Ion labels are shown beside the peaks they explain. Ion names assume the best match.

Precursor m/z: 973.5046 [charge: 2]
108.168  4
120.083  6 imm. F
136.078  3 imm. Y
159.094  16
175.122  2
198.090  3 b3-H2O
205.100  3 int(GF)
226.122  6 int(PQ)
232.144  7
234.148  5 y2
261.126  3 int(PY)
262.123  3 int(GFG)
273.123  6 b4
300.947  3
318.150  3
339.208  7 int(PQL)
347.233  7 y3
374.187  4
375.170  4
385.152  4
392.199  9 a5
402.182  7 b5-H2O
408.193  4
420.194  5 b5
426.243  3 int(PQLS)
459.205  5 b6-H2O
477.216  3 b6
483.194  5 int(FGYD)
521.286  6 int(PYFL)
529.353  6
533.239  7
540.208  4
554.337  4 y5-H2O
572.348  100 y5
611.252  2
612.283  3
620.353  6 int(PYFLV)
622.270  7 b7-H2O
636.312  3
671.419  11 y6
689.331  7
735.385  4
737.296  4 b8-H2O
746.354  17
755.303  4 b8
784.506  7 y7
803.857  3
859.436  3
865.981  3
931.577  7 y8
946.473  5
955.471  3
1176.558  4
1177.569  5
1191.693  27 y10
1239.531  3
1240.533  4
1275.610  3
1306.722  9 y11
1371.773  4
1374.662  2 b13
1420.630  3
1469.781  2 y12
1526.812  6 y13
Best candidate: GSAGFGYDPYFLVPQLSK (0.99)
Modifications: none
Chemical formula: C93H132N20O26
Calculated mass: 1944.9622 Da
Precursor error: +16.7 ppm
Explained intensity: 66%
Protein match: dITP/XTP pyrophosphatase (rdgB, A0A1D2L735)
Location: 149-166
Species: Brochothrix thermosphacta
Observed mass: 1944.995 Da

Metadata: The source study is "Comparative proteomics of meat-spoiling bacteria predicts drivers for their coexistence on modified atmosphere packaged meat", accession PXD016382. Recorded for this sample: material: bacterial cells; medium: meat simulation medium; time: exponential growth phase. The proteins underwent trypsin digestion. Mass spectrometer Q Exactive HF-X, fragmentation HCD.